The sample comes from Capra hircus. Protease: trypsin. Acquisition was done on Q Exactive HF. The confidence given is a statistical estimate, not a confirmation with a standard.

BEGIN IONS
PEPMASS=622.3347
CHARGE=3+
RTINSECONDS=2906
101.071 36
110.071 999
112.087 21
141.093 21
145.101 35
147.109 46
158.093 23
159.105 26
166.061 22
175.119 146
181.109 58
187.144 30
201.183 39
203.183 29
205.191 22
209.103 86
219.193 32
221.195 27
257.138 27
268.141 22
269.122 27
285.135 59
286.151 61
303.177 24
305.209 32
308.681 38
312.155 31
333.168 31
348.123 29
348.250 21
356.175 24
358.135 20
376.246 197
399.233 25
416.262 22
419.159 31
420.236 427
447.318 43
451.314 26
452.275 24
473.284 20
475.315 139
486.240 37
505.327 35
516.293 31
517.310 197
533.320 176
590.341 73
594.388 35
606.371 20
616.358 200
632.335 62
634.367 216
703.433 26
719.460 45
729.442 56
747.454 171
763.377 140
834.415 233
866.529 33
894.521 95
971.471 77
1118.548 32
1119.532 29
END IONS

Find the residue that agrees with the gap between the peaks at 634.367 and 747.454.
Peak-to-peak difference 113.087; matches leucine or isoleucine (L/I), residue mass 113.084.

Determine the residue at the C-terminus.
Arginine [R].

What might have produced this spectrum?
[+304.2054]-DITLFHAMDTLQR
Probability: 0.99

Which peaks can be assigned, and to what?
m/z 175.119: y1 +R
m/z 303.177: y2 +Q
m/z 416.262: y3 +L
m/z 517.310: y4 +T
m/z 632.335: y5 +D
m/z 763.377: y6 +M
m/z 834.415: y7 +A
m/z 971.471: y8 +H
m/z 486.240: y8++
m/z 1118.548: y9 +F
m/z 420.236: b1 +[+304.2054]-D
m/z 533.320: b2 +I
m/z 634.367: b3 +T
m/z 747.454: b4 +L
m/z 894.521: b5 +F
m/z 516.293: b6++ +H
m/z 158.093: y1-NH3
m/z 286.151: y2-NH3
m/z 399.233: y3-NH3
m/z 616.358: b3-H2O
m/z 729.442: b4-H2O
m/z 505.327: a2
m/z 606.371: a3
m/z 719.460: a4
m/z 866.529: a5
m/z 181.109: int(HA-CO)
m/z 209.103: int(HA)
m/z 257.138: int(FH-CO)
m/z 285.135: int(FH)
m/z 348.123: int(MDT)
m/z 419.159: int(AMDT)
m/z 101.071: immonium Q
m/z 110.071: immonium H
m/z 112.087: immonium R-NH3

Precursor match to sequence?
With a calculated m/z of 622.3346, the error comes to +0.2 ppm.

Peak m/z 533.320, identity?
Peak m/z 533.320 -> b2: the first 2 residues (DI), charge 1+.

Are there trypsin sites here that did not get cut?
None were missed.

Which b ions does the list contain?
b1, b2, b3, b4, b5 and b6.